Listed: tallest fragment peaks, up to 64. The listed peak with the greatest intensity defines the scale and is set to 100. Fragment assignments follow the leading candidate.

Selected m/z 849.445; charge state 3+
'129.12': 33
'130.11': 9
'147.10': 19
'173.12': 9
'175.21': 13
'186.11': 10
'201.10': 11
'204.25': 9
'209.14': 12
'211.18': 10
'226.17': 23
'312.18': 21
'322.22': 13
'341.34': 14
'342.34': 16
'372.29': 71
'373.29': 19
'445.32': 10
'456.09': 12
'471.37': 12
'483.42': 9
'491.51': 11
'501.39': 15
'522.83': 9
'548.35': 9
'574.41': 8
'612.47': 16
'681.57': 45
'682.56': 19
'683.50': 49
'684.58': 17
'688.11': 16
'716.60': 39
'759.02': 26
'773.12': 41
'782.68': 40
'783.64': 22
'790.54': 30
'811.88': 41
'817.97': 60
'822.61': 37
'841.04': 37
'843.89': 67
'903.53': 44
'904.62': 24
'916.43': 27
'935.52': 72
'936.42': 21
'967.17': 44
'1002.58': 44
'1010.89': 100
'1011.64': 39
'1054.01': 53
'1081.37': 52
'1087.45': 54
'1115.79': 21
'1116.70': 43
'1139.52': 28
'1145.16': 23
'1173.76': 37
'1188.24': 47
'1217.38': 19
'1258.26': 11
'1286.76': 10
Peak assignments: [(147.10, "y1 +K"), (445.32, "y4 +LGK"), (574.41, "y5 +E"), (790.54, "y7 +SE"), (903.53, "y8 +L"), (1002.58, "y9 +V"), (1115.79, "y10 +L"), (1286.76, "y12 +NG"), (967.17, "y18++"), (1081.37, "y20++ +DI"), (1116.70, "y21++ +A"), (1173.76, "y22++ +N"), (1217.38, "y23++ +S"), (811.88, "y23+++"), (201.10, "b2 +LS"), (501.39, "b5 +NAD"), (522.83, "b10++"), (688.11, "b13++ +SEN"), (716.60, "b14++ +G"), (773.12, "b15++ +L"), (822.61, "b16++ +V"), (129.12, "y1-H2O"), (173.12, "a2"), (904.62, "y8 isotope")]
Sequences that fit:
1) LSNADIHGVHSENGLVLSEELGKK [0.99]
Intensity explained: 36% | Cleavages seen: 16 of 23 | Taxon: Mus musculus | Stretches of unproven order: H7-H10, S11-E12, S18-E19, L21-K23

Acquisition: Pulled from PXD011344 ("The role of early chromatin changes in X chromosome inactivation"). The sample under study is from Mus musculus. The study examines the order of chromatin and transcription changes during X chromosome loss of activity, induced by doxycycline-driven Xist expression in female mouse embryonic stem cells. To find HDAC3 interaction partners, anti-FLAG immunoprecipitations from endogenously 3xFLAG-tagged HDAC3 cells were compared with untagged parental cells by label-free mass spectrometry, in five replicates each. Recorded for this sample: strain: TX1072 female embryonic stem cell line or derived clone; material: embryonic stem cell nuclear extract; extract: anti-FLAG immunoprecipitation, on-bead digest. Peptides were generated by digestion with trypsin. Instrument: Orbitrap Fusion, HCD. Fragments were measured at unit resolution, so match them within 0.5 m/z.